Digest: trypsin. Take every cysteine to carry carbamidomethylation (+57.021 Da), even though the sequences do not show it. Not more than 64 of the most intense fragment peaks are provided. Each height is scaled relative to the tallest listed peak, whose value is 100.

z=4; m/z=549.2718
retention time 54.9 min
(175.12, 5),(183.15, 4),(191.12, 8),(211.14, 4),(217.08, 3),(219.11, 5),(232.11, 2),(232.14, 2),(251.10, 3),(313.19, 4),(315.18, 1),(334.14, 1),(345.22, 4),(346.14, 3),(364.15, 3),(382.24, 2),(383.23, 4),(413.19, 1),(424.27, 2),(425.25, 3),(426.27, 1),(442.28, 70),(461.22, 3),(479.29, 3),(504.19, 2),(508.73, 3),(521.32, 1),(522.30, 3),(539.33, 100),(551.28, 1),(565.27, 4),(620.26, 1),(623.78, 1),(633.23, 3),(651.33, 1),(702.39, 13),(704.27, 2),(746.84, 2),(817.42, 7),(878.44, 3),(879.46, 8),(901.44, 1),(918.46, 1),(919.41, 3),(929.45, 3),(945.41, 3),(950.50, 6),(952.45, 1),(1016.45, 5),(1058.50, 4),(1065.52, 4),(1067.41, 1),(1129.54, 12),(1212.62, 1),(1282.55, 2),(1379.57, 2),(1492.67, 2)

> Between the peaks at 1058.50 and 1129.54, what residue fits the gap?
The separation is 71.04, consistent with alanine (A) at residue mass 71.04.

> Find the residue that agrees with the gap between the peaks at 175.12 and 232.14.
The spacing comes out at 57.02. That corresponds to glycine (G), residue mass 57.02.

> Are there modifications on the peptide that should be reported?
Yes, this peptide has oxidation on M6.

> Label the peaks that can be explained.
175.12 [y1 +R] | 232.14 [y2 +G] | 345.22 [y3 +L] | 442.28 [y4 +P] | 539.33 [y5 +P] | 702.39 [y6 +Y] | 817.42 [y7 +D] | 918.46 [y8 +T] | 211.14 [b2 +IP] | 426.27 [b4 +SK] | 929.45 [b8] | 1058.50 [b9 +E] | 1129.54 [b10 +A] | 565.27 [b10++] | 1492.67 [b13 +FTD] | 746.84 [b13++] | 424.27 [y4-H2O] | 425.25 [y4-NH3] | 522.30 [y5-NH3] | 901.44 [y8-NH3] | 183.15 [a2] | 191.12 [internal AF-CO] | 217.08 [internal TD] | 219.11 [internal AF] | 313.19 [internal PSK] | 346.14 [internal FTD-H2O] | 364.15 [internal FTD] | 504.19 [internal PM[Oxidation]CV] | 633.23 [internal PM[Oxidation]CVE] | 704.27 [internal PM[Oxidation]CVEA]

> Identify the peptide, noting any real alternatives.
IPSKPM[Oxidation]CVEAFTDYPPLGR
Probability: 98%

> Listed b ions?
b2, b4, b8, b9, b10 and b13.

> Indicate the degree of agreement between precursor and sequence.
The calculated m/z comes out at 549.2722, for an error of -0.8 ppm.

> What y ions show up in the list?
y1, y2, y3, y4, y5, y6, y7 and y8.